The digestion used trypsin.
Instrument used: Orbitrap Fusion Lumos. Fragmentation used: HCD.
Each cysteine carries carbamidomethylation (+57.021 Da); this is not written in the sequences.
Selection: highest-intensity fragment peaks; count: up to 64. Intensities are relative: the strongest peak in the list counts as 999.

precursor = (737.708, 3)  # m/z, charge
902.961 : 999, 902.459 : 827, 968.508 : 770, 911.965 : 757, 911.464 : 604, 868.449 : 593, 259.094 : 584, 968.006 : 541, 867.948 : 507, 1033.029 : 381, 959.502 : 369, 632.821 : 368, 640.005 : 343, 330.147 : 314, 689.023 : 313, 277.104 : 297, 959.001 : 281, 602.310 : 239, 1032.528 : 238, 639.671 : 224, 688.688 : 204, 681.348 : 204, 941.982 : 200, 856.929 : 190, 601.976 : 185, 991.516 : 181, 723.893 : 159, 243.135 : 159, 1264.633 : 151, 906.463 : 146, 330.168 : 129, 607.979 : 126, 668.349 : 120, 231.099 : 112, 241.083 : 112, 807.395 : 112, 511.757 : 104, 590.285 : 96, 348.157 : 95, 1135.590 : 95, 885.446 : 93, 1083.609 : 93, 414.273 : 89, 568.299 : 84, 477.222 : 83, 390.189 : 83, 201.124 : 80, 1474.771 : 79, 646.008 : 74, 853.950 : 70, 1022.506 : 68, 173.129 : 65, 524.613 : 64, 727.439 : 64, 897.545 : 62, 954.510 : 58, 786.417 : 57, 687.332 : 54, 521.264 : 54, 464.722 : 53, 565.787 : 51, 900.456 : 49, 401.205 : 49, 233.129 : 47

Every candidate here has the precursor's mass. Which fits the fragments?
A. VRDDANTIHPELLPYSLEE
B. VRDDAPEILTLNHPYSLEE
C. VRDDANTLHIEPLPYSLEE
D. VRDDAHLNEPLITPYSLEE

C, that is, VRDDANTLHIEPLPYSLEE. Number of matched b and y ions: 13 for A, 9 for B, 17 for C and 10 for D.

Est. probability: 0.99
Ion assignments: {"y2+": 277.104, "y3+": 390.189, "y4+": 477.222, "b8+": 885.446, "b9+": 1022.506, "b9++": 511.757, "b10+": 1135.590, "b10++": 568.299, "b11+": 1264.633, "b11++": 632.821, "b12++": 681.348, "b13+": 1474.771, "b14++": 786.417, "b15++": 867.948, "b16++": 911.464, "b17++": 968.006, "b18++": 1032.528, "y2-H2O+": 259.094, "b16-H2O++": 902.459, "b17-H2O++": 959.001, "internal SL-CO": 173.129, "internal SL": 201.124, "internal IE": 243.135, "internal PYS-H2O": 330.147, "internal SLE": 330.168, "internal PYS": 348.157, "internal PYSLE": 590.285, "b15++ iso1": 868.449, "b16-H2O++ iso1": 902.961, "b16++ iso1": 911.965, "b17-H2O++ iso1": 959.502, "b17++ iso1": 968.508, "b18++ iso1": 1033.029}